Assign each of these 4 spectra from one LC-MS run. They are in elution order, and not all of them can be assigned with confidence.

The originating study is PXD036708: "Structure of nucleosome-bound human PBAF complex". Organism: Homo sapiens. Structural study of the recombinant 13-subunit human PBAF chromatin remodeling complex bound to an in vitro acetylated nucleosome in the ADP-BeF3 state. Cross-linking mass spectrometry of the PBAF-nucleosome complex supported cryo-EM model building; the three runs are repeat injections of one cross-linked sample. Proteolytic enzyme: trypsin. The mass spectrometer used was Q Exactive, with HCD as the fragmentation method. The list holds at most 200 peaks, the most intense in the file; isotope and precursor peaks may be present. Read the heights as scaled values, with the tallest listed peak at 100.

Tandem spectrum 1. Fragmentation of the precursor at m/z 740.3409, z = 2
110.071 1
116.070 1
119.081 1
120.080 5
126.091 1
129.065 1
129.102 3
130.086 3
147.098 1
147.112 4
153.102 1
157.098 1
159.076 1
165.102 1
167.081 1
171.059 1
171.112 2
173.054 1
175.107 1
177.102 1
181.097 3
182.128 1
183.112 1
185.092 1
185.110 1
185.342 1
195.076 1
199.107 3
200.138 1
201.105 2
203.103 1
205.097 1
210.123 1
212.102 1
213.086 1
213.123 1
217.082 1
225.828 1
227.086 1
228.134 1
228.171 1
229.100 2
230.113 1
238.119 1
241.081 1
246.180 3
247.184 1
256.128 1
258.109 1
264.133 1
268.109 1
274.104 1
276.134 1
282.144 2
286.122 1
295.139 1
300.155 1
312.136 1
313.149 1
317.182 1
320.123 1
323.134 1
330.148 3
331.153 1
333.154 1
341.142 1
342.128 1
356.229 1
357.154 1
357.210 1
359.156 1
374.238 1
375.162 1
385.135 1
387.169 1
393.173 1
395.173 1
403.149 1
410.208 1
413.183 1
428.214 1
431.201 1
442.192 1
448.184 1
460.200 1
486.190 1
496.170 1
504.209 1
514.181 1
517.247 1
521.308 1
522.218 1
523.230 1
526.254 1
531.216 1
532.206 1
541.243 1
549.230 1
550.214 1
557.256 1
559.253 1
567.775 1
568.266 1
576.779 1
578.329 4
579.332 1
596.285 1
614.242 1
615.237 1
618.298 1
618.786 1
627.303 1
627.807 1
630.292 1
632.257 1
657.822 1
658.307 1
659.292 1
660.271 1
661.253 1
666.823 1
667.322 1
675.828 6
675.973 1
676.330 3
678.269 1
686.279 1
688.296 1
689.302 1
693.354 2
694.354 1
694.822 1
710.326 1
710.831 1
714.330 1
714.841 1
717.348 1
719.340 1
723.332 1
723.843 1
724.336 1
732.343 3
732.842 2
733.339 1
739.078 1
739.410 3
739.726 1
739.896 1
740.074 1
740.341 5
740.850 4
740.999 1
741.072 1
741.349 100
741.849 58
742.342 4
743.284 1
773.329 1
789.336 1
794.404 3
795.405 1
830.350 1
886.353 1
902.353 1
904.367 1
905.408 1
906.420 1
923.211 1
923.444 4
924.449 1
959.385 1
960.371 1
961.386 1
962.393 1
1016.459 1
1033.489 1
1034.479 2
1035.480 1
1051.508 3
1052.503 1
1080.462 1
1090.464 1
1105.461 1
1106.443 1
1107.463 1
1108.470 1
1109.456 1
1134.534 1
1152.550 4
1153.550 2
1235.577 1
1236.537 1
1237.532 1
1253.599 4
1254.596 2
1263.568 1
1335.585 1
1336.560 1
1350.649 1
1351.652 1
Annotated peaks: -
Candidate: unassigned
Observed mass: 1478.667 Da

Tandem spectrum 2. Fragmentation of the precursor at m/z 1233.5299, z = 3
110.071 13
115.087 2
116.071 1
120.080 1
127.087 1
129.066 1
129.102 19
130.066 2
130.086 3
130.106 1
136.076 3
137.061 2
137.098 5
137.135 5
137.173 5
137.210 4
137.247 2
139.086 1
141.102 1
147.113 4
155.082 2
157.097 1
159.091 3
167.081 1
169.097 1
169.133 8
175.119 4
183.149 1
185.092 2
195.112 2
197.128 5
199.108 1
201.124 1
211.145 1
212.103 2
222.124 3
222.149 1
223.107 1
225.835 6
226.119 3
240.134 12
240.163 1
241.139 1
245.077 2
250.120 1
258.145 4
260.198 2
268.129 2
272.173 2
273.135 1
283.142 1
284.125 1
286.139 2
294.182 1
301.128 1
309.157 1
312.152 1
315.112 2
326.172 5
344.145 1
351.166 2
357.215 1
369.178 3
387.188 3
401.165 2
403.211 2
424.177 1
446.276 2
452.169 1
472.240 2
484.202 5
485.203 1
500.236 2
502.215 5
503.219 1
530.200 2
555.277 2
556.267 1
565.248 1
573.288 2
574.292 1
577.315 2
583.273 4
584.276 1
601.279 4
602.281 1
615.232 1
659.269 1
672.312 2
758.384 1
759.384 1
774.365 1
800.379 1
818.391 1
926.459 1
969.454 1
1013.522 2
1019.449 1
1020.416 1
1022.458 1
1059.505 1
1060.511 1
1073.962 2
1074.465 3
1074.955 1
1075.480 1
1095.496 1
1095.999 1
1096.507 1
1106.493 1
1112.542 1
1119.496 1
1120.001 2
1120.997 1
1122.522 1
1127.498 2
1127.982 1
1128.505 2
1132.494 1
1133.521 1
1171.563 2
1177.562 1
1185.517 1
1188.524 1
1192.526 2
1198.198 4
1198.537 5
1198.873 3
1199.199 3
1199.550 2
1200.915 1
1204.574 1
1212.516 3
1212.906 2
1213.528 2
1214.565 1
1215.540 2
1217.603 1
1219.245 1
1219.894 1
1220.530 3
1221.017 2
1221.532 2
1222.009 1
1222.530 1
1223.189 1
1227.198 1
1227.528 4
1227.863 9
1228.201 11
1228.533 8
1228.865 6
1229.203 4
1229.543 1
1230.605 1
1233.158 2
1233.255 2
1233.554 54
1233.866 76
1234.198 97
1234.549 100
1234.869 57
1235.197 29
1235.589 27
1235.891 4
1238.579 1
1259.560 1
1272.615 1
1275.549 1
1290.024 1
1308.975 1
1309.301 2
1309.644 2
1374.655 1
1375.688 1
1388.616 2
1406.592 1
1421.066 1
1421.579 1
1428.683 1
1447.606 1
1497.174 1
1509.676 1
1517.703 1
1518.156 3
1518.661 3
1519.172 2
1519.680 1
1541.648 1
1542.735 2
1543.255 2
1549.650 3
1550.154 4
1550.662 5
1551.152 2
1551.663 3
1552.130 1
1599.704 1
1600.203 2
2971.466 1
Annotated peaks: 110.071 = immonium H | 120.080 = immonium F | 129.102 = y1-H2O | 130.086 = y1-NH3 | 130.106 = y1-H2O isotope | 136.076 = immonium Y | 147.113 = y1 | 159.091 = immonium W | 185.092 = b3-H2O++ | 240.134 = b2-H2O | 241.139 = b2-H2O isotope | 258.145 = b2 | 260.198 = y2 | 284.125 = internal GEP | 315.112 = internal PGC(cam) | 326.172 = internal PVE | 344.145 = internal EDV | 369.178 = b3-H2O | 387.188 = b3 | 446.276 = y3 | 452.169 = internal PGC(cam)H | 472.240 = internal KEDV | 484.202 = b4-H2O | 485.203 = b4-H2O isotope | 502.215 = b4 | 503.219 = b4 isotope | 530.200 = internal HYND | 573.288 = a5 | 574.292 = a5 isotope | 583.273 = b5-H2O | 584.276 = b5-H2O isotope | 601.279 = b5 | 602.281 = b5 isotope | 615.232 = internal PGC(cam)HY | 659.269 = internal PVEMSN(deam) | 758.384 = y6-CH4SO | 759.384 = y6-CH4SO isotope | 1095.496 = y17-CH4SO++ | 1095.999 = y17-CH4SO++ isotope | 1096.507 = y17-CH4SO++ 2nd isotope | 1127.498 = y17++ | 1188.524 = y19-CH4SO++ | 1220.530 = y19++ | 1227.528 = precursor-H2O+++ | 1227.863 = precursor-H2O+++ isotope | 1228.201 = precursor-H2O+++ 2nd isotope | 1228.533 = precursor-H2O+++ 3rd isotope | 1235.589 = y9 | 1259.560 = b11 | 1549.650 = y25++ | 1550.154 = y25++ isotope | 1550.662 = y25++ 2nd isotope | 1551.152 = y25++ 3rd isotope
Candidate: EKEDVPVEMSN(deam)GEPGC(cam)HYFEQLHYNDM(ox)WLK [0.60]; alternatively EKEDVPVEM(ox)SN(deam)GEPGC(cam)HYFEQLHYNDMWLK [0.10]; alternatively EKEDVPVEMSN(deam)GEP(ox)GC(cam)HYFEQLHYNDMWLK [0.10]; alternatively anything else [0.20]
Same sequence; the site is what is uncertain.
Protein: Protein polybromo-1 (PBRM1, Q86U86); Location: 1130-1159; Observed mass: 3697.568 Da

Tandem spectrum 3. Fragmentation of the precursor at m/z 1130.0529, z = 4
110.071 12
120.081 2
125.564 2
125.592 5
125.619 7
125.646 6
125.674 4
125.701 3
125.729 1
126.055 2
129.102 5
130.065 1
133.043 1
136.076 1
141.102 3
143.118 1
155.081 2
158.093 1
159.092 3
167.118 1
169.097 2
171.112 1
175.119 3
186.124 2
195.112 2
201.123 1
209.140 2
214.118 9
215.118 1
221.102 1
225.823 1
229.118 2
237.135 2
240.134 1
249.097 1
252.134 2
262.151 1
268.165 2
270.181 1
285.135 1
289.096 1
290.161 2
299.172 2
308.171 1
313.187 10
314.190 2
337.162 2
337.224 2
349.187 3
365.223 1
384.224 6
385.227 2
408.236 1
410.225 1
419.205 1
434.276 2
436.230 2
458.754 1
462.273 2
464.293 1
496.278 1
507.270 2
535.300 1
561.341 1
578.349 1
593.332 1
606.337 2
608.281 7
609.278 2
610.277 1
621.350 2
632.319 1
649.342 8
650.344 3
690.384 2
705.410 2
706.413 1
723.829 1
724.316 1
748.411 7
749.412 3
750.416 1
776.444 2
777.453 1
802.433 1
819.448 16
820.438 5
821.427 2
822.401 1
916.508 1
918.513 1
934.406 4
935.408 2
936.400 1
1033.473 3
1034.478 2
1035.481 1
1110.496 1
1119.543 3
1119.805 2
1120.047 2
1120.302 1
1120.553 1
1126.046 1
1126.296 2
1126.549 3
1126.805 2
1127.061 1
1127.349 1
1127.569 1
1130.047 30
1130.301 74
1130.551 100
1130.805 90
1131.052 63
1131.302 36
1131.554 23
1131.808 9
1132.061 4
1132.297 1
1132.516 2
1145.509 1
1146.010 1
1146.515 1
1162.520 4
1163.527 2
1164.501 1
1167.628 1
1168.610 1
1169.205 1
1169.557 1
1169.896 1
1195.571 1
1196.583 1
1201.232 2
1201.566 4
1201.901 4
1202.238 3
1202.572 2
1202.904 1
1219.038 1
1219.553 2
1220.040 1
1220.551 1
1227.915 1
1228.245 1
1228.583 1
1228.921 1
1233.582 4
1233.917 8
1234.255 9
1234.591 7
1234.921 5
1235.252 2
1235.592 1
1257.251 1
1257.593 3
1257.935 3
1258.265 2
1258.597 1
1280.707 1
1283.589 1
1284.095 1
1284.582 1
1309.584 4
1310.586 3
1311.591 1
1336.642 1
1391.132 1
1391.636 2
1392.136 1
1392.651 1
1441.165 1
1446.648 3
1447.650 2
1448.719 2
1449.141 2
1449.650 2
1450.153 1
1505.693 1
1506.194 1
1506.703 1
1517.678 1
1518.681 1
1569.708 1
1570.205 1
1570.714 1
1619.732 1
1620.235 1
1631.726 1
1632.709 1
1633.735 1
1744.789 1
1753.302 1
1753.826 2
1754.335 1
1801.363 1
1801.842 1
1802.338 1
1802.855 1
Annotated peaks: 110.071 = immonium H | 120.081 = immonium F | 133.043 = immonium C(cam) | 141.102 = internal AP-CO | 143.118 = internal VA-CO | 155.081 = internal PG | 158.093 = y1-NH3 | 159.092 = immonium W | 167.118 = internal PP-CO | 169.097 = internal AP | 171.112 = internal VA | 175.119 = y1 | 186.124 = a2 | 195.112 = internal PP | 201.123 = internal VE-CO | 209.140 = internal HV-CO | 214.118 = b2 | 229.118 = internal VE | 237.135 = internal HV | 252.134 = internal PPG | 262.151 = y2 | 268.165 = internal VAP | 270.181 = internal VVA | 285.135 = internal HF | 289.096 = internal C(cam)Q | 299.172 = internal VAQ | 308.171 = internal HVA | 313.187 = b3 | 314.190 = b3 isotope | 337.162 = internal AQH | 349.187 = internal PPPG | 384.224 = b4 | 385.227 = b4 isotope | 410.225 = b8++ | 436.230 = internal VAQH | 458.754 = b9++ | 462.273 = internal PPPGI | 496.278 = internal PGIVE | 561.341 = internal PPPGIV | 593.332 = internal PPGIVE | 608.281 = y5 | 621.350 = a6 | 632.319 = b6-NH3 | 649.342 = b6 | 650.344 = b6 isotope | 723.829 = y12++ | 748.411 = b7 | 749.412 = b7 isotope | 750.416 = b7 2nd isotope | 819.448 = b8 | 916.508 = b9 | 934.406 = y8 | 935.408 = y8 isotope | 1033.473 = y9 | 1034.478 = y9 isotope | 1035.481 = y9 2nd isotope | 1130.047 = precursor++++ | 1130.301 = precursor++++ isotope | 1130.551 = precursor++++ 2nd isotope | 1130.805 = precursor++++ 3rd isotope | 1145.509 = y19++ | 1146.010 = y19++ isotope | 1146.515 = y19++ 2nd isotope | 1162.520 = y10 | 1163.527 = y10 isotope | 1167.628 = b12 | 1201.232 = y31+++ | 1201.566 = y31+++ isotope | 1201.901 = y31+++ 2nd isotope | 1202.238 = y31+++ 3rd isotope | 1219.038 = y20++ | 1233.582 = y32+++ | 1233.917 = y32+++ isotope | 1234.255 = y32+++ 2nd isotope | 1234.591 = y32+++ 3rd isotope | 1257.251 = y33+++ | 1257.593 = y33+++ isotope | 1257.935 = y33+++ 2nd isotope | 1258.265 = y33+++ 3rd isotope | 1280.707 = b13 | 1309.584 = y11 | 1310.586 = y11 isotope | 1311.591 = y11 2nd isotope | 1391.132 = y23++ | 1391.636 = y23++ isotope | 1392.136 = y23++ 2nd isotope | 1446.648 = y12 | 1447.650 = y12 isotope | 1517.678 = y13 | 1518.681 = y13 isotope | 1569.708 = y26++ | 1570.205 = y26++ isotope | 1570.714 = y26++ 2nd isotope | 1631.726 = y14
Candidate: (carb)-AVVAQHVAPPPGIVEIDSEKFAC(cam)QWLNAHFEVNPDC(cam)SVSR [0.90]
Modifications: carbamylation on the N-terminus, carbamidomethylation on C23 and carbamidomethylation on C36; Calculated monoisotopic mass: 4516.1692 Da; Protein: AT-rich interactive domain-containing protein 2 (ARID2, Q68CP9); Location: 503-542; Observed mass: 4516.182 Da; Residues whose order the peaks leave open: A1-V2, Q5-H6, P10-G12, E15-D17, S18-K20, A22-L26, N33-D35, C36-V38

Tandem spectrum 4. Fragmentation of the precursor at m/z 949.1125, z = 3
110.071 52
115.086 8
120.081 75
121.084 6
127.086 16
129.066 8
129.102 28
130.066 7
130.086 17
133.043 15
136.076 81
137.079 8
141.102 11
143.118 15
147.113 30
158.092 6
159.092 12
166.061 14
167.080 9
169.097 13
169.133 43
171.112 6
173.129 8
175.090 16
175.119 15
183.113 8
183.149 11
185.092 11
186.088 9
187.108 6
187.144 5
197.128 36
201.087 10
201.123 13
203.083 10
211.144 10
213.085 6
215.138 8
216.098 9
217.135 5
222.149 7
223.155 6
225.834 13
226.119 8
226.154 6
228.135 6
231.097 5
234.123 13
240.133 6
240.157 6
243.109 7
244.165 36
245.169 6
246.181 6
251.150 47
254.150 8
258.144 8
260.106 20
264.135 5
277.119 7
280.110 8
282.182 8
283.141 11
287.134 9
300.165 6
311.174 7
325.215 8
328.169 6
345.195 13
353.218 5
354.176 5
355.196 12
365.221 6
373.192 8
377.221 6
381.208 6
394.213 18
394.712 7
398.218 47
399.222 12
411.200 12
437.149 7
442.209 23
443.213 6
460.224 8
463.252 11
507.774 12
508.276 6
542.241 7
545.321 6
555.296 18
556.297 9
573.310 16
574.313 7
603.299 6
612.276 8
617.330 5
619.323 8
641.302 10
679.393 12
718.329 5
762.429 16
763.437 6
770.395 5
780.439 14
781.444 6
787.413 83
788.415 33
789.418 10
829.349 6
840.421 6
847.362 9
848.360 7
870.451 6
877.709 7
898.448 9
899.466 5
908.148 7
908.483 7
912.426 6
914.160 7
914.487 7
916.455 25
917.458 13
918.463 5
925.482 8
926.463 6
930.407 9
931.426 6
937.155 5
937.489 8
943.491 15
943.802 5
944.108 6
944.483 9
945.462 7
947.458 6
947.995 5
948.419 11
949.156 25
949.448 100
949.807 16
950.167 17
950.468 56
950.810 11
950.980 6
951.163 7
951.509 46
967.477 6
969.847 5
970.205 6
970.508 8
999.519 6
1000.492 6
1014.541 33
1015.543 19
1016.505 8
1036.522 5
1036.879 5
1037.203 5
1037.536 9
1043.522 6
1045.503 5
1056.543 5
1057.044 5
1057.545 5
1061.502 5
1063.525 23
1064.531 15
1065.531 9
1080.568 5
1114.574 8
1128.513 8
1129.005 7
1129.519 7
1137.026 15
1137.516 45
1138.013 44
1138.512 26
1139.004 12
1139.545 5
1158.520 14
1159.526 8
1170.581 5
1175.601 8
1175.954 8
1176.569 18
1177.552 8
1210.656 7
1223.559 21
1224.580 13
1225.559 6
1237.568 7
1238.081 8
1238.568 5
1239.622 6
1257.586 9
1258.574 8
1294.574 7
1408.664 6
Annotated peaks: 120.081 = immonium F | 121.084 = immonium F isotope | 129.102 = y1-H2O | 130.086 = y1-NH3 | 147.113 = y1 | 175.090 = a2 | 187.108 = y3++ | 203.083 = b2 | 226.154 = y2-H2O | 240.133 = internal GIS-H2O | 244.165 = y2 | 245.169 = y2 isotope | 258.144 = internal GIS | 260.106 = b3 | 328.169 = internal PVM | 345.195 = a4 | 355.196 = y3-H2O | 373.192 = b4 | 442.209 = b5-H2O | 443.213 = b5-H2O isotope | 460.224 = b5 | 555.296 = b6-H2O | 556.297 = b6-H2O isotope | 573.310 = b6 | 574.313 = b6 isotope | 603.299 = y5 | 641.302 = internal PSPVME | 718.329 = y6 | 829.349 = y7-H2O | 847.362 = y7 | 848.360 = y7 isotope | 930.407 = y8 | 1128.513 = y20-NH3++ | 1129.005 = y20-NH3++ isotope | 1137.026 = y20++ | 1158.520 = y10 | 1159.526 = y10 isotope | 1257.586 = y11
Candidate: AMGISIPSPVMENNFVDLT(-h2o)EDTEEPK [0.20]; alternatively AMGISIPSPVMENNFVD(-h2o)LTEDTEEPK [0.05]; alternatively anything else [0.75]
Same sequence; the site is what is uncertain.
Observed mass: 2844.316 Da